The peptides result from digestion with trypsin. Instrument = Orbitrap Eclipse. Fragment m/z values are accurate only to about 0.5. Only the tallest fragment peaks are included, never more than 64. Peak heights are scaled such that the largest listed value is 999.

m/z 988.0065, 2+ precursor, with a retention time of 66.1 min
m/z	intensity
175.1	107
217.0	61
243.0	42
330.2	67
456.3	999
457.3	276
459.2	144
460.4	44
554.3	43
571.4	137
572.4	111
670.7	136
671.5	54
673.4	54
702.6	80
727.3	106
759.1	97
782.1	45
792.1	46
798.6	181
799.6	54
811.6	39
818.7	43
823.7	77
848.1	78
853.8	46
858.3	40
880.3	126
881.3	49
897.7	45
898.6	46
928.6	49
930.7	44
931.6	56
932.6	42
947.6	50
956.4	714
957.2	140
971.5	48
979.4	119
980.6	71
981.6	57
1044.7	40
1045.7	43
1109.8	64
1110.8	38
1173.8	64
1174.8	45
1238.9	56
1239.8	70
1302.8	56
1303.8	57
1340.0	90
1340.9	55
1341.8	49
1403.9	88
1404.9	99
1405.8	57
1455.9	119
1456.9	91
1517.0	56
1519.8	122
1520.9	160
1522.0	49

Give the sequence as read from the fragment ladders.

The 2+ precursor ion, m/z 988.0065, has neutral mass 1973.998 Da.

y ladder from the C-terminus, baseline water + proton = 19.018:
y1 175.1: +156.1 = R
y? 456.3: +281.2 = residues not identified by this step
y? 571.4: +115.1 = D
y? 670.7: +99.3 = V
y? 798.6: +127.9 = K/Q
y? 897.7: +99.1 = V
y? 1044.7: +147.0 = tentatively F, or M(+15.99)
y? 1173.8: +129.1 = E
y? 1302.8: +129.0 = E
y? 1403.9: +101.1 = T
y? 1517.0: +113.1 = L/I
From the last y ion to the whole peptide (MH+): 458.0 = residues not identified by this step

b-ion ladder, read starting at the N-terminus, from a single proton (1.007):
b2 217.0: +216.0 = maybe D + T, or E + S; order not shown
b3 330.2: +113.2 = L/I
b4 459.2: +129.0 = E
b6 673.4: +214.2 = maybe D + V, or L/I + T; order not shown
b8 931.6: +258.2 = tentatively E + E
b? 1404.9: +473.3 = residues not identified by this step
b? 1519.8: +114.9 = D

Partial sequence: [216.0 Da]LELTEE[147.0 Da]V(K/Q)VD[281.2 Da]R. L is written for L/I.

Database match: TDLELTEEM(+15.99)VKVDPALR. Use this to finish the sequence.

Gap 216.0 -> TD (216.075)
Gap 147.0 -> M(+15.99) (147.035)
Gap 281.2 -> PAL (281.174)
Whole peptide: calculated 1973.998 Da, measured 1973.998.

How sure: very high, 99%
Explained peaks: y4 456.3, y4 isotope 457.3, y7 798.6, b4 459.2, y5 571.4, y6 670.7, y15^2 880.3, b13 1519.8, p-18^2 979.4, y1 175.1, b12 1404.9, y13^2 759.1, y12 1403.9, y12^2 702.6, y14^2 823.7, b3 330.2, y10 1173.8, b2 217.0, y11 isotope 1303.8, b12 isotope 1405.8, b8 931.6, y11 1302.8, y13 1517.0, y6 isotope 671.5, b6 673.4, y7 isotope 799.6, y8 897.7, y10 isotope 1174.8, b4 isotope 460.4, b8 isotope 932.6, y9 1044.7